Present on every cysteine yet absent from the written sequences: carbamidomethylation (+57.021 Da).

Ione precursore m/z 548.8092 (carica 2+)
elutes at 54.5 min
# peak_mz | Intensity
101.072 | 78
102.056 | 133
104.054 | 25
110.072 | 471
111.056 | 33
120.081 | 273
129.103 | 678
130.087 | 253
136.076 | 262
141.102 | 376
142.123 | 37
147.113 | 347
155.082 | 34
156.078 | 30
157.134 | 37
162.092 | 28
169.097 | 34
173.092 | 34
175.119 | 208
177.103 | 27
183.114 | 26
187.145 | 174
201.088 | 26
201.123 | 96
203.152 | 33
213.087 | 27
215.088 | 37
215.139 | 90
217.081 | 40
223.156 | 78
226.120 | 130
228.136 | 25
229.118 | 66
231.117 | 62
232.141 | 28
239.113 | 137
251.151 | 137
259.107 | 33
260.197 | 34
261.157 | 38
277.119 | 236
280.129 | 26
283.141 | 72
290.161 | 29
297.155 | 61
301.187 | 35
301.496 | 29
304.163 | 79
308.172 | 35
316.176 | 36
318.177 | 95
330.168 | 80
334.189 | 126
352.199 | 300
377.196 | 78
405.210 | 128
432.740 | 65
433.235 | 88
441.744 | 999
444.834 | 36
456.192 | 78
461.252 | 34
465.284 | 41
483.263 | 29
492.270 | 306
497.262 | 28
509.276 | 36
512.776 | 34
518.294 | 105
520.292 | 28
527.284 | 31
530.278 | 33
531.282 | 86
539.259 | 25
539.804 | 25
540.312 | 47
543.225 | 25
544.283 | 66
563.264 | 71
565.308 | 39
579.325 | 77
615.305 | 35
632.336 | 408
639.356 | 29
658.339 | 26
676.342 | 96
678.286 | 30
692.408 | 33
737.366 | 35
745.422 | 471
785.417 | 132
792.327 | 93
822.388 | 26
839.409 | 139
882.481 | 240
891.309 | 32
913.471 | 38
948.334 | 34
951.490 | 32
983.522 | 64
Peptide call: LTHLNLSGNK
Reliability: high, 99%
Modifications: none | Calculated mass: 1095.6037 Da | Intensity explained: 58% | Measured neutral mass: 1095.604 Da | Residues the ladder does not order: none
Interpreted peaks: imm H 110.072; y1-H2O 129.103; y1-NH3 130.087; y1 147.113; internal-LS-H2O 183.114; a2 187.145; internal-LS 201.123; b2 215.139; internal-HL-CO 223.156; internal-LN 228.136; internal-TH 239.113; internal-HL 251.151; y2 261.157; y3 318.177; b3-H2O 334.189; b3 352.199; y4 405.210; y8-H2O 2+ 432.740; y8-NH3 2+ 433.235; y8 2+ 441.744; b4 465.284; y9-H2O 2+ 483.263; y9 2+ 492.270; y5 518.294; precursor-H2O 2+ 539.804; b5 579.325; y6-NH3 615.305; y6 632.336; b6 692.408; y7 745.422; y8 882.481; y9 983.522

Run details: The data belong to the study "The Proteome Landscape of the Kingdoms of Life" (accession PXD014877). Sample conditions: organism: Gallus gallus; fraction: high-pH fraction 7. Digestion enzyme: trypsin. Acquired on Q Exactive with HCD.